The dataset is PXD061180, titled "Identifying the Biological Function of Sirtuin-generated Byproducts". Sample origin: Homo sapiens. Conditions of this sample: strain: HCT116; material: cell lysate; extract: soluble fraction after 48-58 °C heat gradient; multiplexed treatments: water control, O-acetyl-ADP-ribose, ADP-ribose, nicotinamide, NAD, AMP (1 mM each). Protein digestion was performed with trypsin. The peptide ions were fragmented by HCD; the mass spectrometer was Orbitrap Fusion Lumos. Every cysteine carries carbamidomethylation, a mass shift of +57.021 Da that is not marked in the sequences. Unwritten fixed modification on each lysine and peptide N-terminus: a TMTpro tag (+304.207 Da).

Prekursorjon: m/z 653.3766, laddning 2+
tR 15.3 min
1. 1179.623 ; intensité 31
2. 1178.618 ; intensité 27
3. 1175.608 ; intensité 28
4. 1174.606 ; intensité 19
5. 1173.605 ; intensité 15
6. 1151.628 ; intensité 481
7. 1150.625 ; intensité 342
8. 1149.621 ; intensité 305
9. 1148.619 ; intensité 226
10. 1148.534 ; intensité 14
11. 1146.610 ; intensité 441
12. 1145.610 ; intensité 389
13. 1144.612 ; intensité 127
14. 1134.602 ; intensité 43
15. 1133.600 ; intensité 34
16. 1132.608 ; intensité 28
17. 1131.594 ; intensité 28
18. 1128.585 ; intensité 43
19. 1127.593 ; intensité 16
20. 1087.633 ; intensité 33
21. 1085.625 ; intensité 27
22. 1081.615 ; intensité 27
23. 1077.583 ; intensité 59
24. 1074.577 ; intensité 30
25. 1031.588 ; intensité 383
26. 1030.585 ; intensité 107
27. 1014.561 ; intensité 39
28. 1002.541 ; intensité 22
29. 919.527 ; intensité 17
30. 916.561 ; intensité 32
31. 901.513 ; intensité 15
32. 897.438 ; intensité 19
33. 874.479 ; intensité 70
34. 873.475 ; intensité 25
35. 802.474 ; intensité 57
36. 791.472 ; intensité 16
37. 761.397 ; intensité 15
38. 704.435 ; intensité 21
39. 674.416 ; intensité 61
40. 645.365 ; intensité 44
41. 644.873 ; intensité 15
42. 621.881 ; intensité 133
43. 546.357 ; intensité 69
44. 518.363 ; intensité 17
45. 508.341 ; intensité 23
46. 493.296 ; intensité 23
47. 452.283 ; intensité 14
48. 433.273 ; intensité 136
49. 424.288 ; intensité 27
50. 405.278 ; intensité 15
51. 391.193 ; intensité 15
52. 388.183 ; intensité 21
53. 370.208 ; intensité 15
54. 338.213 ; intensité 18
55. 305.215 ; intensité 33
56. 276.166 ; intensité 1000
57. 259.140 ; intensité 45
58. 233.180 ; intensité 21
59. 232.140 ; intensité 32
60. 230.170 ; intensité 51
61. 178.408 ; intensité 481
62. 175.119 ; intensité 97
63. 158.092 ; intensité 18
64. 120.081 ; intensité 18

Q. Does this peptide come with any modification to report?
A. Modifications to report: none.

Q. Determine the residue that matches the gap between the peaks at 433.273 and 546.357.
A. They sit 113.084 apart, and that matches leucine or isoleucine (L/I) (residue mass 113.084).

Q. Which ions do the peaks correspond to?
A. 158.09 y1-NH3, 175.12 y1, 259.14 y2-NH3, 276.17 y2, 305.22 cleaved tag, 370.21 internal LQQ, 391.19 y3, 405.28 a1, 433.27 b1, 518.36 a2, 546.36 b2, 674.42 b3, 802.47 b4, 873.48 y7, 1030.59 b6

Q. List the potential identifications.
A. QLQQLDTR [0.99]

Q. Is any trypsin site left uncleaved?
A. None.

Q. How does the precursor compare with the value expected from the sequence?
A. +1.0 ppm, based on a calculated m/z of 653.3759.

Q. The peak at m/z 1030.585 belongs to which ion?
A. Ion: b6. m/z: 1030.585. Corresponds to the first 6 residues (QLQQLD), charge 1+.